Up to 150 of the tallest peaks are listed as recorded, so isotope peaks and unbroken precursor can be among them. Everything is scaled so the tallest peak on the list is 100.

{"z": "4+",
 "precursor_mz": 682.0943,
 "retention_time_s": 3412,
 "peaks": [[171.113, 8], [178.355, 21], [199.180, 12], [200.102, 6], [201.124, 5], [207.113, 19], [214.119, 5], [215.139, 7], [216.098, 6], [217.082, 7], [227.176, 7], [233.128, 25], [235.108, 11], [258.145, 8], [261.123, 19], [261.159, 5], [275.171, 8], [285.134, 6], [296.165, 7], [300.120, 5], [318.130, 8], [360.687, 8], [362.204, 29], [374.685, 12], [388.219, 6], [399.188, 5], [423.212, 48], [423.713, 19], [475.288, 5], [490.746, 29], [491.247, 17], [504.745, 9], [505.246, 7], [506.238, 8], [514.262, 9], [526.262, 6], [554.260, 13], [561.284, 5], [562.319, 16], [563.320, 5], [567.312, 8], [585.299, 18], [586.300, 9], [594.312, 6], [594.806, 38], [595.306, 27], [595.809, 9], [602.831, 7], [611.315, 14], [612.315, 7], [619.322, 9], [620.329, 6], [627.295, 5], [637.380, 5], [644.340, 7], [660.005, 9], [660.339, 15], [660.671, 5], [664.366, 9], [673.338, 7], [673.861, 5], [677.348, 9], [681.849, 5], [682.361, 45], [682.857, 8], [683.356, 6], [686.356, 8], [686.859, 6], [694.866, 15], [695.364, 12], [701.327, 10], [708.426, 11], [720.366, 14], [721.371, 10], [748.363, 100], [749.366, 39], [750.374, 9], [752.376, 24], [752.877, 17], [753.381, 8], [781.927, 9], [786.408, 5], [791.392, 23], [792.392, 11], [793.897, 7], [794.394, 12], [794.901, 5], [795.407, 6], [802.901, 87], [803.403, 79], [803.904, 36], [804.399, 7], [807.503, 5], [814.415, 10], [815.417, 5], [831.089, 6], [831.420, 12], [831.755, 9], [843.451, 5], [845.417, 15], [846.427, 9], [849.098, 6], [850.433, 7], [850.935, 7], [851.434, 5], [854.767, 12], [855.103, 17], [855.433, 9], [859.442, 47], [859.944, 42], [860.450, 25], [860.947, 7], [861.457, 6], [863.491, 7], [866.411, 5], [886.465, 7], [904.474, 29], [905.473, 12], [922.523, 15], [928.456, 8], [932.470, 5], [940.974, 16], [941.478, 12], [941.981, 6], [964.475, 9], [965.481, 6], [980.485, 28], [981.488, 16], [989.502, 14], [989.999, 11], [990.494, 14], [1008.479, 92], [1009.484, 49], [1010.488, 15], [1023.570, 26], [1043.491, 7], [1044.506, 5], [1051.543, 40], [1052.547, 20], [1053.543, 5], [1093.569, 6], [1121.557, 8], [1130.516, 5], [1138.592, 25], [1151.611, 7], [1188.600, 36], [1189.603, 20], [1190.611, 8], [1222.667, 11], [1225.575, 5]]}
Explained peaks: y2 +QK at 275.171; y3 +S at 362.204; y4 +I at 475.288; y5 +S at 562.319; y6 +D at 677.348; y7 +N at 791.392; y8 +I at 904.474; y9 +F at 1051.543; y10 +H at 1188.600; y10²⁺ at 594.806; y11²⁺ +V at 644.340; y12²⁺ +T at 694.866; y13²⁺ +D at 752.376; y14²⁺ +T at 802.901; y15²⁺ +I at 859.442; y16²⁺ +Y at 940.974; y17²⁺ +P at 989.502; y17³⁺ at 660.005; y21³⁺ at 831.089; y22³⁺ +A at 854.767; b2 +YA at 235.108; b4 +DR at 506.238; b5 +L at 619.322; b6 +E at 748.363; b6²⁺ at 374.685; b7 +P at 845.417; b7²⁺ at 423.212; b8 +Y at 1008.479; b8²⁺ at 504.745; b9 +I at 1121.557; b9²⁺ at 561.284; y2-NH3 at 258.145; y8-H2O at 886.465; y12-NH3²⁺ at 686.356; y14-H2O²⁺ at 793.897; y14-NH3²⁺ at 794.394; y15-H2O²⁺ at 850.433; y16-NH3²⁺ at 932.470; a2 at 207.113; a6 at 720.366; a8 at 980.485; a9 at 1093.569; int. TV at 201.124; int. IT at 215.139; int. SQ at 216.098; int. TD at 217.082; int. PY-CO at 233.128; int. PY at 261.123; int. FI at 261.159; int. HF at 285.134; int. TDT-H2O at 300.120; int. TDT at 318.130; int. DRLE at 514.262; b7²⁺ 13C at 423.713; b8²⁺ 13C at 505.246; y5 13C at 563.320; y10²⁺ 13C at 595.306; y10²⁺ 13C2 at 595.809; b5 13C at 620.329; y17³⁺ 13C at 660.339; y17³⁺ 13C2 at 660.671; y12-NH3²⁺ 13C at 686.859; y12²⁺ 13C at 695.364; a6 13C at 721.371; b6 13C at 749.366; b6 13C2 at 750.374; y13²⁺ 13C at 752.877; y13²⁺ 13C2 at 753.381; y7 13C at 792.392; y14-NH3²⁺ 13C at 794.901; y14-NH3²⁺ 13C2 at 795.407; y14²⁺ 13C at 803.403; y14²⁺ 13C2 at 803.904; y14²⁺ 13C3 at 804.399; y21³⁺ 13C at 831.420; y21³⁺ 13C2 at 831.755; b7 13C at 846.427; y15-H2O²⁺ 13C at 850.935; y15-H2O²⁺ 13C2 at 851.434; y22³⁺ 13C at 855.103; y22³⁺ 13C2 at 855.433; y15²⁺ 13C at 859.944; y15²⁺ 13C2 at 860.450; y15²⁺ 13C3 at 860.947; y8 13C at 905.473; y16²⁺ 13C at 941.478; y16²⁺ 13C2 at 941.981; a8 13C at 981.488; y17²⁺ 13C at 989.999; y17²⁺ 13C2 at 990.494; b8 13C at 1009.484; b8 13C2 at 1010.488; y9 13C at 1052.547; y9 13C2 at 1053.543; y10 13C at 1189.603; y10 13C2 at 1190.611
Proposed peptides:
  YADRLEPYITDTVHFINDSISQK (near certain, 99%)
Molecular formula: C122H185N31O40
Monoisotopic mass: 2724.3395 Da
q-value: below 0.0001
Residues the ladder does not order: D3-R4, Q22-K23

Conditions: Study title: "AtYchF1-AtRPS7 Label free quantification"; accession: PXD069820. Sample organism: Arabidopsis thaliana. Sample conditions: material: whole seedlings; time: 11 days old. Digestion of the proteins employed trypsin. For these measurements the instrument was Orbitrap Fusion Lumos and fragmentation was done by HCD.